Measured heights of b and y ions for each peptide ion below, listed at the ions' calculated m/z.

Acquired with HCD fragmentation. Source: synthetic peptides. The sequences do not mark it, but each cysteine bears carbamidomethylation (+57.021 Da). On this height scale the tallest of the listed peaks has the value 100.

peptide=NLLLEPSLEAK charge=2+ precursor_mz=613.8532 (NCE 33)
147.113	13	y1
218.150	10	y2
228.134	68	b2
322.684	2	y6^2
341.218	55	b3
347.193	6	y3
454.302	2	b4
460.277	7	y4
547.309	6	y5
644.361	100	y6
767.430	2	b7
773.404	29	y7
886.488	57	y8
999.572	61	y9

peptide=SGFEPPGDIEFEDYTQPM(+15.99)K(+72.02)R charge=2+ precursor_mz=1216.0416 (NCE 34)
175.119	27	y1
292.129	27	b3
375.235	6	y2
421.172	8	b4
518.225	4	b5
619.323	61	y4
747.382	10	y5
787.326	4	b8
848.429	16	y6
900.410	8	b9
957.433	11	y15^2
1005.959	100	y16^2
1011.493	27	y7
1126.520	11	y8
1255.562	10	y9
1402.631	18	y10
1531.673	13	y11
1644.757	11	y12
1913.859	7	y15

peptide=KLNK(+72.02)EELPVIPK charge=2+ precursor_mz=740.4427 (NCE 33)
147.113	17	y1
242.186	2	b2
244.166	100	y2
356.229	2	b3
357.250	7	y3
407.719	1	b6^2
464.261	3	b7^2
512.787	5	b8^2
553.371	8	y5
556.345	2	b4
666.455	1	y6
676.395	18	y11^2
685.388	4	b5
795.497	2	y7
814.430	10	b6
924.540	4	y8
927.515	42	b7
1123.636	40	b9
1124.656	23	y9
1236.720	32	b10
1238.699	4	y10
1351.783	3	y11

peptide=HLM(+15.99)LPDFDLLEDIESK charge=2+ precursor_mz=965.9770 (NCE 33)
147.113	81	y1
234.145	55	y2
251.150	100	b2
363.187	18	y3
398.186	42	b3
476.271	35	y4
511.270	47	b4
549.768	18	b9^2
720.341	25	y6
833.425	20	y7
946.509	20	y8
985.445	50	b8
1098.529	46	b9
1420.684	86	y12
1533.768	23	y13

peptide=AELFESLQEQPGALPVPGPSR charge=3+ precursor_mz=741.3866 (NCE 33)
175.119	18	y1
201.087	17	b2
257.143	10	y5^2
314.171	9	b3
411.745	2	y8^2
416.225	4	y4
461.239	5	b4
513.278	43	y5
590.282	2	b5
677.314	3	b6
709.399	100	y7
790.398	4	b7
822.483	7	y8
893.520	5	y9
918.457	4	b8
950.542	5	y10
1047.595	33	y11
1175.558	4	b10

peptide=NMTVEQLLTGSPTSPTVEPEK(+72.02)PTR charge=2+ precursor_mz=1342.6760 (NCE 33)
175.119	35	y1
246.091	23	b2
347.138	21	b3
373.219	28	y3
573.336	31	y4
575.249	10	b5
703.308	13	b6
799.431	98	y6
816.392	19	b7
928.473	34	y7
929.476	19	b8
1225.642	48	y10
1312.674	17	y11
1510.775	100	y13
1597.807	25	y14
1654.828	55	y15
1755.876	45	y16
1756.879	42	b17
1868.960	21	y17

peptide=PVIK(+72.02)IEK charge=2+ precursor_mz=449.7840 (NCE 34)
147.113	28	y1
197.128	61	b2
255.668	3	b4^2
276.155	21	y2
310.213	14	b3
389.239	41	y3
510.329	25	b4
589.356	52	y4
623.413	4	b5
702.440	100	y5
752.455	1	b6
801.508	59	y6

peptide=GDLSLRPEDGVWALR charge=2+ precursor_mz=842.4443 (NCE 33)
173.056	2	b2
175.119	39	y1
286.140	5	b3
288.203	3	y2
359.240	3	y3
373.172	7	b4
486.256	2	b5
545.319	1	y4
570.288	1	b11^2
599.820	3	y10^2
642.357	11	b6
656.362	3	y11^2
663.328	1	b12^2
698.846	2	b13^2
699.878	1	y12^2
701.409	53	y6
756.420	100	y13^2
816.436	7	y7
868.452	5	b8
945.479	1	y8
983.479	37	b9
1040.501	4	b10
1042.532	45	y9
1139.569	13	b11
1325.648	4	b12
1396.686	8	b13
1509.770	6	b14